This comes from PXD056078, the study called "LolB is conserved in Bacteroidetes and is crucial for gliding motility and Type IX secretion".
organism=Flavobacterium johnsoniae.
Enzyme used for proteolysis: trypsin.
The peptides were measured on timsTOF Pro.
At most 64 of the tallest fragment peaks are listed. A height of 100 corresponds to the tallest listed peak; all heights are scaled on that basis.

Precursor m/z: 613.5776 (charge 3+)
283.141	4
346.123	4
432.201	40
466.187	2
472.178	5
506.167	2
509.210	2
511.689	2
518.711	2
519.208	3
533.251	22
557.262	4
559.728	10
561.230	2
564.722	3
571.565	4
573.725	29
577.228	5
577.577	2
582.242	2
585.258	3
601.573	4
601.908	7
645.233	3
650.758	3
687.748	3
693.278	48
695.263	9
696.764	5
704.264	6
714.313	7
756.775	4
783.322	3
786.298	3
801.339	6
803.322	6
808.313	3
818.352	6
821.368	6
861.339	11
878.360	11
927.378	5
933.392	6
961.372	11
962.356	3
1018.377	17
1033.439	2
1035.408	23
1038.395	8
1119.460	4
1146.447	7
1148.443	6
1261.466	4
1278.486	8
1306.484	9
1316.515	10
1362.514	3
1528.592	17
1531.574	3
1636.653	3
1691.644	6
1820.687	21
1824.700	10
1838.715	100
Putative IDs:
  FYHHESC[Carbamidomethyl]GQC[Carbamidomethyl]TPC[Carbamidomethyl]R - 99%
Modified residues: carbamidomethylation on C7, carbamidomethylation on C10 and carbamidomethylation on C13
Monoisotopic mass: 1837.7083 Da
Share of listed intensity explained: 69%
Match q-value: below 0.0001
Residues whose order the peaks leave open: P12-R14
Labelled peaks: a2 at 283.141 | y3 at 432.201 | b7-H2O++ at 472.178 | y4 at 533.251 | a4 at 557.262 | b9-H2O++ at 564.722 | b9++ at 573.725 | b4 at 585.258 | b10-NH3++ at 645.233 | y11-NH3++ at 687.748 | y5 at 693.278 | b11-H2O++ at 695.263 | b11++ at 704.264 | b5 at 714.313 | b6-H2O at 783.322 | b6 at 801.339 | y6-H2O at 803.322 | y7-NH3 at 861.339 | y7 at 878.360 | b7 at 961.372 | b8 at 1018.377 | y8 at 1038.395 | b9 at 1146.447 | a10 at 1278.486 | b10 at 1306.484 | y12 at 1528.592 | y13 at 1691.644 | p at 1838.715